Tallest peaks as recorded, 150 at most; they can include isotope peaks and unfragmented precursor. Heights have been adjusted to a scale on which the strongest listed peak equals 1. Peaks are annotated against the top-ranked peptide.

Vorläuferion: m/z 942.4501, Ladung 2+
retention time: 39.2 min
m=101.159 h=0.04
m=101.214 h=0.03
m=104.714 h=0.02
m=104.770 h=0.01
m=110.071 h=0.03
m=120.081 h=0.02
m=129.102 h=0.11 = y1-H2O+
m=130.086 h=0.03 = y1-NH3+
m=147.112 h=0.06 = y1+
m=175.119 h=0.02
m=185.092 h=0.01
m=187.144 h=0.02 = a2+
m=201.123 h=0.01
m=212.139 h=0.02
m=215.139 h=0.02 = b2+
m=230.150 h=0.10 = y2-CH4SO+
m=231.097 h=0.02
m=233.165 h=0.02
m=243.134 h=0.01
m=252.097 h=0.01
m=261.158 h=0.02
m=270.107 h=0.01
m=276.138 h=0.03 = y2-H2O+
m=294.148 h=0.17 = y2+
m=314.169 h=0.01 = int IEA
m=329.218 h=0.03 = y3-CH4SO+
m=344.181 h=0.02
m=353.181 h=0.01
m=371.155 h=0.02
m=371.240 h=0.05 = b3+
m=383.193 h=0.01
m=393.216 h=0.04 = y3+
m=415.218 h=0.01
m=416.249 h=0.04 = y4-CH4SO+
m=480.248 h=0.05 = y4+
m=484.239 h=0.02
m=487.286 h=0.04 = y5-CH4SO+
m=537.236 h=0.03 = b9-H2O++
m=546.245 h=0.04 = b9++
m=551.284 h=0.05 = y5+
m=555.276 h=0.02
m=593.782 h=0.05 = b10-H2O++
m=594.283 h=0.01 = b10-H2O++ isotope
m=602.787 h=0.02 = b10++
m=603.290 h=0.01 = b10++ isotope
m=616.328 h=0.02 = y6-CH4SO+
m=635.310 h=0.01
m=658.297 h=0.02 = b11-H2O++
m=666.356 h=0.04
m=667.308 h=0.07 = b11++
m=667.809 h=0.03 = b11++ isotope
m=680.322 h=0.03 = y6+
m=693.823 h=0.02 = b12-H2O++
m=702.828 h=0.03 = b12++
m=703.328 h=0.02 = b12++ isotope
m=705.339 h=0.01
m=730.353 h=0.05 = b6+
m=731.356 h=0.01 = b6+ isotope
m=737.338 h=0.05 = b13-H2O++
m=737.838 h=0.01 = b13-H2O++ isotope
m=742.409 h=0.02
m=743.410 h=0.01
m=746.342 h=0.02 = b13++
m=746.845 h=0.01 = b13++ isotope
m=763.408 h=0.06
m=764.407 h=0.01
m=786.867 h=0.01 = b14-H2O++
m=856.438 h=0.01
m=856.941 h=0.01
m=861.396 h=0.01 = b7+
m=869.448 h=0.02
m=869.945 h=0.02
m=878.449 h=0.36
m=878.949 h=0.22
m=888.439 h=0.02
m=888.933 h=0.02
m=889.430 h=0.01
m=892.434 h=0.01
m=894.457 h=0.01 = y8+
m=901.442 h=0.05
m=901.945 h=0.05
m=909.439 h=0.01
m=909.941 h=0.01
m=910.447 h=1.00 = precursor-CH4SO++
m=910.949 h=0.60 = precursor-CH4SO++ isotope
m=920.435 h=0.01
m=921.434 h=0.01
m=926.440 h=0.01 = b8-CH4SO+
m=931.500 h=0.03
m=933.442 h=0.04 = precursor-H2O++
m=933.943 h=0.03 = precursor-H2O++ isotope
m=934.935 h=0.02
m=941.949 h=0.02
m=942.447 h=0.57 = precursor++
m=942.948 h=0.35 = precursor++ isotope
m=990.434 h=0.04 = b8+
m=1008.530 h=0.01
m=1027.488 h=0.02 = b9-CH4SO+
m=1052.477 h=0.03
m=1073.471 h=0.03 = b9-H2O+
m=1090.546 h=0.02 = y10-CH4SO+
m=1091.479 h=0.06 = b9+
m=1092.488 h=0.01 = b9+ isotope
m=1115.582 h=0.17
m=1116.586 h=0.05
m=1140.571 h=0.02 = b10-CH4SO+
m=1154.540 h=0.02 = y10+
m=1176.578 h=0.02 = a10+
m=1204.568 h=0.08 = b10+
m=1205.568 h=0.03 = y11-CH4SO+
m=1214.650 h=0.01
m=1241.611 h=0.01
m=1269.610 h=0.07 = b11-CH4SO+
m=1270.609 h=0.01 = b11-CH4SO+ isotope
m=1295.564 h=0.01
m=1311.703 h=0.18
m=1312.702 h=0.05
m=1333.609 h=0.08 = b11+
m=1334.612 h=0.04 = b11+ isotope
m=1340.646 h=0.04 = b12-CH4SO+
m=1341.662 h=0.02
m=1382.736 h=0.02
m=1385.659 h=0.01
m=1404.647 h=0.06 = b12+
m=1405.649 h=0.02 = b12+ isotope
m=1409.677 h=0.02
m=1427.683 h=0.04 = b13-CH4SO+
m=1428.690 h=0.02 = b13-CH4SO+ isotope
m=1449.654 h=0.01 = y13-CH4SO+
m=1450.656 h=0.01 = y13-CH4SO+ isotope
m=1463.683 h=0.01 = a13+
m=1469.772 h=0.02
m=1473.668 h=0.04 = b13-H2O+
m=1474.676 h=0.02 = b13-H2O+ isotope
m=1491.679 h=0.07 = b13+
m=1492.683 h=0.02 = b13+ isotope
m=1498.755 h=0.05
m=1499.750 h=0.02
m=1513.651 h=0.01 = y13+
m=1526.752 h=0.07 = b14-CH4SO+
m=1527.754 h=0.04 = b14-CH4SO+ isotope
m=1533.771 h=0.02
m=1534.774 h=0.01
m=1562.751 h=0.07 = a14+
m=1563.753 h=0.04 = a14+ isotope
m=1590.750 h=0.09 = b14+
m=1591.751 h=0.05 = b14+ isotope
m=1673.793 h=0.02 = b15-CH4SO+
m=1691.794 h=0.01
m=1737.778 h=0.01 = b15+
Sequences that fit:
1. TIRPM(+15.99)DMETIEASVM(+15.99)K	0.99
Modified residues: oxidation on M5 and oxidation on M15; Molecular formula: C77H134N20O28S3; Mass error: +0.9 ppm; Bond coverage: 12 of 15; Species: Homo sapiens; Neutral mass: 1882.886 Da
Likely interfering peptide: TELASAPVPSPAPPPEAPR (2+), giving y1+ 175.119, b2+ 231.097, b3+ 344.181, b4+ 415.218, y6+ 666.356, y7+ 763.408, y9+ 931.500, y11+ 1115.582, y12+ 1214.650, y13+ 1311.703, y14+ 1382.736, y15+ 1469.772

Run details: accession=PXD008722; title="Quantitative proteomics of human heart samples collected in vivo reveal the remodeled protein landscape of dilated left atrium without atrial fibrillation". The sample comes from Homo sapiens. Cleaved with trypsin. Instrument: Q Exactive, HCD.